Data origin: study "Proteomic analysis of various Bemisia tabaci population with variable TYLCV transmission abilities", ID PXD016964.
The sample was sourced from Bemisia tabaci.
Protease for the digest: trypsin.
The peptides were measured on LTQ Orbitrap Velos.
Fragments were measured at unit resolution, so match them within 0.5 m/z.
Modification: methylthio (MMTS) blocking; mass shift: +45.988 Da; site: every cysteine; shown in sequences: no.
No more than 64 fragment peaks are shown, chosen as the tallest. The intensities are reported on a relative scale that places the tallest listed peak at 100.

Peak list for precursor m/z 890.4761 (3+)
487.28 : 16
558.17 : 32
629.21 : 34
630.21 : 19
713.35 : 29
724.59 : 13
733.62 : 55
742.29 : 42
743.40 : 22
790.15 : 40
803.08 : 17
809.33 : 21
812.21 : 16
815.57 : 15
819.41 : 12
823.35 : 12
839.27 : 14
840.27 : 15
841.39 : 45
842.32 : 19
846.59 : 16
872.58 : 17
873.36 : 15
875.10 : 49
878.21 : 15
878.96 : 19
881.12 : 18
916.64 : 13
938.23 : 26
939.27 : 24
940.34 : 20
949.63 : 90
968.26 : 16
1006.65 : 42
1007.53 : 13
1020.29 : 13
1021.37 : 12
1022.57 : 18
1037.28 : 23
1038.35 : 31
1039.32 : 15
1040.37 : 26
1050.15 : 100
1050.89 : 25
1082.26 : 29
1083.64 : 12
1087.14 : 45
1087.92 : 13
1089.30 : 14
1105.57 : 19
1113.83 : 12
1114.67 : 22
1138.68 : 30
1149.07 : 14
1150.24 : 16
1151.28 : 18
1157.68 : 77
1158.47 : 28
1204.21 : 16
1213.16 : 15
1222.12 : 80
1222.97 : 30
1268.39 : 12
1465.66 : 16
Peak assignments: 1465.66 y15+, 790.15 y16++, 846.59 y17++, 875.10 y18++, 949.63 y19++, 1006.65 y20++, 1050.15 y21++, 1157.68 y23++, 1222.12 y24++, 733.62 y15++ or y7+
Proposed sequence: LIESQSNCGLIPLAGVASHITTTGLK
Match probability: 0.90
Mass error: +5.1 ppm
Cleavages seen: 9 of 25
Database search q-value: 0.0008
Protein: Thiamin pyrophosphokinase thiamin-binding domain-containing protein (BEMITA_LOCUS13958, A0A9P0F7Y7)
Organism: Bemisia tabaci
Neutral mass: 2668.406 Da
Stretches of unproven order: S4-Q5, P12-K26